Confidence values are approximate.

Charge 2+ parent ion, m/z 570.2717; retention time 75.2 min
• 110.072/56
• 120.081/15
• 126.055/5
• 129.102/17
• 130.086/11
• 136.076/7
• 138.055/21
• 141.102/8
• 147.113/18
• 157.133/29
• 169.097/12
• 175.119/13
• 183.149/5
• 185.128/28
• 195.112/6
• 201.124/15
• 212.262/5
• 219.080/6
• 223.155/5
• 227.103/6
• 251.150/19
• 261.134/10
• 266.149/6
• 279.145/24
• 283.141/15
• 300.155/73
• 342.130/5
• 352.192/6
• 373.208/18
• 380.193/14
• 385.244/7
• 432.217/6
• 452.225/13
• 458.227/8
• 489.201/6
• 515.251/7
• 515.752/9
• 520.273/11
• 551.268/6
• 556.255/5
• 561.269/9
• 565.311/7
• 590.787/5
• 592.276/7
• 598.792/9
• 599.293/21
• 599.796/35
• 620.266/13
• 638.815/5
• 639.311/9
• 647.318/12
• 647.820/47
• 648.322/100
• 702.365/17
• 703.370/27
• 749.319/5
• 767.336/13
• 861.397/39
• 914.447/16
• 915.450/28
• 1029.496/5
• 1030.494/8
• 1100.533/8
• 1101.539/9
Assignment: [Formyl]-LHPEDFPEK, probability 80%; else another sequence or form, probability 20%
Interpreted peaks:
imm H 110.072
imm F 120.081
y1-H2O 129.102
y1-NH3 130.086
y1 147.113
a2 251.150
b2-H2O 261.134
b2 279.145
int PED 342.130
y3 373.208
int PEDF 489.201
y4 520.273
precursor-H2O++ 561.269
a5 592.276
b5 620.266
b6-H2O 749.319
b6 767.336
y7 861.397

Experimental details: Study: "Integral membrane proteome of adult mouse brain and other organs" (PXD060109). Taxonomy: Mus musculus. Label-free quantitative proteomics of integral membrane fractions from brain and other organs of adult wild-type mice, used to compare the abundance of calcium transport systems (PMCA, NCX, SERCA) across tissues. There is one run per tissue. Sample details: genotype: wild type; material: heart; extract: integral membrane fraction (carbonate-extracted); time: adult. The protease here was trypsin.